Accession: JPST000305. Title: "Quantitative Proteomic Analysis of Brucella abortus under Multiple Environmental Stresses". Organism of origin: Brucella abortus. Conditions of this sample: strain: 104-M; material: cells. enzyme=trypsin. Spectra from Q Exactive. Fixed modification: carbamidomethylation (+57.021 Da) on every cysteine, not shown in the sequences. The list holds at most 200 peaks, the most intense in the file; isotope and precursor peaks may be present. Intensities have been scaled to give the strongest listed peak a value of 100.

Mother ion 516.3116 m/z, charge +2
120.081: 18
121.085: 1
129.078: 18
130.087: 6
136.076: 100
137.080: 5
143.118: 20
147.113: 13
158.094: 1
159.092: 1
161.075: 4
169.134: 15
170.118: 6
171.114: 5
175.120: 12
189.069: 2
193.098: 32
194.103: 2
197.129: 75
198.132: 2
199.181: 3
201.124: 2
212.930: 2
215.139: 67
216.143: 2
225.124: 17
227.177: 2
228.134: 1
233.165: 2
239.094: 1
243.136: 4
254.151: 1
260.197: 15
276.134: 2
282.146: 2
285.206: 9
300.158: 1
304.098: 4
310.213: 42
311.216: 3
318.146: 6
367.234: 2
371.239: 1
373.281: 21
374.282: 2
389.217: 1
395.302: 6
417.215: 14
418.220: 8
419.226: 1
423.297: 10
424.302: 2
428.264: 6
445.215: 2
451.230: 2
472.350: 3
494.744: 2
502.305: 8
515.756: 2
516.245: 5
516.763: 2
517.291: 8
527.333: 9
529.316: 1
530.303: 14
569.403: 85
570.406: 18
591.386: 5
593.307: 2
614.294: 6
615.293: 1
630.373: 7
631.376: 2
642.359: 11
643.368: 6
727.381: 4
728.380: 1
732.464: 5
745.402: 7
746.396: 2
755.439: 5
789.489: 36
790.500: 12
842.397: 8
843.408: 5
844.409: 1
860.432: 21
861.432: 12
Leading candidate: EIGYPVIIK (0.99)
Modifications: none; Formula: C50H82N10O13; Intensity explained: 67%; Backbone bonds with an ion: 7 of 8; Observed mass: 1030.609 Da
Fragment ions: 147.113 y1, 260.197 y2, 373.281 y3, 472.350 y4, 569.403 y5, 285.206 y5++, 732.464 y6, 789.489 y7, 243.136 b2, 300.158 b3, 130.087 y1-NH3, 225.124 b2-H2O, 282.146 b3-H2O, 215.139 a2, 143.118 int(IG-CO), 169.134 int(PV-CO), 171.114 int(IG), 197.129 int(PV), 199.181 int(II-CO), 227.177 int(II), 310.213 int(PVI), 318.146 int(GYP), 417.215 int(GYPV), 423.297 int(PVII), 136.076 immonium Y, 137.080 immonium Y 13C, 198.132 int(PV) 13C, 216.143 a2 13C, 311.216 int(PVI) 13C, 374.282 y3 13C, 418.220 int(GYPV) 13C, 419.226 int(GYPV) 13C2, 424.302 int(PVII) 13C, 570.406 y5 13C
Looks chimeric with: GAFLDVGPVR/2 at m/z 515.79, with 175.120 y1, 276.134 b3, 371.239 y3, 389.217 b4, 428.264 y4, 527.333 y5, 642.359 y6, 755.439 y7